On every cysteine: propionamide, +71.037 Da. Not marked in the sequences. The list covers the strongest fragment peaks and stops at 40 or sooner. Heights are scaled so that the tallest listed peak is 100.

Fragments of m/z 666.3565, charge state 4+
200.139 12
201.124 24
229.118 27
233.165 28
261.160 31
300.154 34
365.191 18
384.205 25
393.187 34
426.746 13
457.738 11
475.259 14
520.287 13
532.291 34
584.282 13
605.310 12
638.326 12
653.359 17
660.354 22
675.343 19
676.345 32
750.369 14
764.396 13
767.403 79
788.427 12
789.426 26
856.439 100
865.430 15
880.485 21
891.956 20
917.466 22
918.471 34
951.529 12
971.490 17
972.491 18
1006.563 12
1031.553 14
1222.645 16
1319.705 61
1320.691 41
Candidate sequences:
1. KPADLQNLAPGTHPPFITFNNE(me)VK 35%
Observed mass: 2661.397 Da
Annotated peaks: {"201.124": "int(DL-CO)", "229.118": "int(DL)", "233.165": "int(FI-CO)", "261.160": "int(FI)", "300.154": "int(ADL)", "384.205": "b7++", "393.187": "int(PGTH)", "653.359": "b6", "660.354": "y11++", "750.369": "b7-NH3", "764.396": "y6", "767.403": "b7", "856.439": "y15++", "865.430": "y7", "880.485": "b8", "891.956": "y16++", "951.529": "b9", "1031.553": "b10-NH3", "1222.645": "y10", "1319.705": "y11"}

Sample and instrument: The sample originates from Bos taurus. Sample details: strain: German Holstein; material: kidney cortex and medulla; medium: total mixed ration, 15% crude protein. The protease used was trypsin. Spectrometer: Q Exactive HF.